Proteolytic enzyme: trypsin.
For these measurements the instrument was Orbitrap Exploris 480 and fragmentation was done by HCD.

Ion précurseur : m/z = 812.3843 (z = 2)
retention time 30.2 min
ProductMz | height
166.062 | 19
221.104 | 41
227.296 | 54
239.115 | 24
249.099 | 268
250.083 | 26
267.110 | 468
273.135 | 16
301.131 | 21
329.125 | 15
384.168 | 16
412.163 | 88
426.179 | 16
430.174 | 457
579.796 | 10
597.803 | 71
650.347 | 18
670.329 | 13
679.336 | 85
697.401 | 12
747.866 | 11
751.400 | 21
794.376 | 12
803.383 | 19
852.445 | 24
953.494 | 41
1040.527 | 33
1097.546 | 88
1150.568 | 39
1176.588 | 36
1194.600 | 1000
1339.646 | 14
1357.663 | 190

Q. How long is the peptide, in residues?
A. It contains 15 residues.

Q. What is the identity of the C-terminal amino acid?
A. Arginine, written R.

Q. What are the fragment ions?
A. [(1194.600, "y12"), (267.110, "b2"), (430.174, "b3"), (249.099, "b2-H2O"), (1357.663, "y13"), (1097.546, "y11"), (412.163, "b3-H2O"), (679.336, "y13^2+"), (597.803, "y12^2+"), (953.494, "y9"), (1176.588, "y12-H2O"), (1040.527, "y10"), (239.115, "a2"), (852.445, "y8"), (751.400, "y7"), (301.131, "int(HY)"), (803.383, "precursor-H2O^2+"), (650.347, "y6"), (273.135, "int(HY-CO)"), (1339.646, "y13-H2O"), (670.329, "y13-H2O^2+"), (747.866, "y14^2+")]

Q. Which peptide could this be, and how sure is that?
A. EHYPGSTTTTTATTR [confident]

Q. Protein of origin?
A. Late embryogenesis abundant protein 29 (LEA29, Q9LW12), residues 199 to 213 (shared; other genes: 1).

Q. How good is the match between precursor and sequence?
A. Theory gives m/z 812.3841; the error is then +0.3 ppm.

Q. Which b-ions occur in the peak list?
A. b2 and b3.